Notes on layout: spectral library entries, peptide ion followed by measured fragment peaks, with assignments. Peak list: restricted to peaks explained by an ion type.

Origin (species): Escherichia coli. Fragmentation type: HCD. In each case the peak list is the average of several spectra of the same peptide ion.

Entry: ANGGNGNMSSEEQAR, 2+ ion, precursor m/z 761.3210
- m/z 175.119, Int. 0.170 = y1
- m/z 186.087, Int. 0.252 = b2
- m/z 246.158, Int. 0.185 = y2
- m/z 503.258, Int. 0.207 = y4
- m/z 719.335, Int. 0.377 = y6
- m/z 806.364, Int. 1.000 = y7
- m/z 937.406, Int. 0.484 = y8
- m/z 1108.470, Int. 0.275 = y10
- m/z 1222.508, Int. 0.170 = y11
- m/z 1336.562, Int. 0.119 = y13
Chance of being right: 0.99

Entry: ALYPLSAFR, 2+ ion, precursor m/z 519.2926
- m/z 112.087, Int. 0.018 = imm R-NH3
- m/z 120.081, Int. 0.192 = imm F
- m/z 136.076, Int. 1.000 = imm Y
- m/z 157.134, Int. 0.371 = a2
- m/z 158.092, Int. 0.035 = y1-NH3
- m/z 173.129, Int. 0.025 = internal LS-CO
- m/z 175.119, Int. 0.180 = y1
- m/z 183.113, Int. 0.017 = internal LS-H2O
- m/z 183.149, Int. 0.219 = internal PL-CO
- m/z 185.129, Int. 0.207 = b2
- m/z 201.124, Int. 0.028 = internal LS
- m/z 211.144, Int. 0.095 = internal PL
- m/z 233.129, Int. 0.038 = internal YP-CO
- m/z 261.124, Int. 0.034 = internal YP
- m/z 280.166, Int. 0.025 = internal PLS-H2O
- m/z 298.177, Int. 0.052 = internal PLS
- m/z 305.161, Int. 0.065 = y2-NH3
- m/z 322.188, Int. 0.031 = y2
- m/z 336.695, Int. 0.019 = y6-H2O++
- m/z 345.700, Int. 0.171 = y6++
- m/z 369.213, Int. 0.044 = internal PLSA
- m/z 376.198, Int. 0.023 = y3-NH3
- m/z 393.225, Int. 0.045 = y3
- m/z 463.231, Int. 0.034 = y4-NH3
- m/z 480.257, Int. 0.354 = y4
- m/z 516.280, Int. 0.018 = internal PLSAF
- m/z 593.341, Int. 0.316 = y5
- m/z 672.384, Int. 0.038 = y6-H2O
- m/z 673.369, Int. 0.062 = y6-NH3
- m/z 690.393, Int. 0.905 = y6
- m/z 836.433, Int. 0.018 = y7-NH3
- m/z 853.457, Int. 0.172 = y7
Chance of being right: 0.99

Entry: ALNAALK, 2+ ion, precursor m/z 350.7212
- m/z 84.082, Int. 0.201 = imm K-NH3
- m/z 86.097, Int. 1.000 = imm L/I
- m/z 87.056, Int. 0.051 = imm N
- m/z 129.103, Int. 0.245 = y1-H2O
- m/z 130.087, Int. 0.057 = y1-NH3
- m/z 147.114, Int. 0.132 = y1
- m/z 157.134, Int. 0.602 = a2
- m/z 158.093, Int. 0.040 = internal NA-CO
- m/z 185.129, Int. 0.121 = b2
- m/z 186.088, Int. 0.091 = internal NA
- m/z 200.141, Int. 0.025 = internal LN-CO
- m/z 228.135, Int. 0.026 = internal LN
- m/z 242.187, Int. 0.018 = y2-H2O
- m/z 257.126, Int. 0.170 = internal NAA
- m/z 260.198, Int. 0.104 = y2
- m/z 299.172, Int. 0.020 = b3
- m/z 331.236, Int. 0.059 = y3
- m/z 402.273, Int. 0.062 = y4
- m/z 499.290, Int. 0.048 = y5-NH3
- m/z 516.317, Int. 0.234 = y5
- m/z 629.401, Int. 0.034 = y6
Chance of being right: 0.99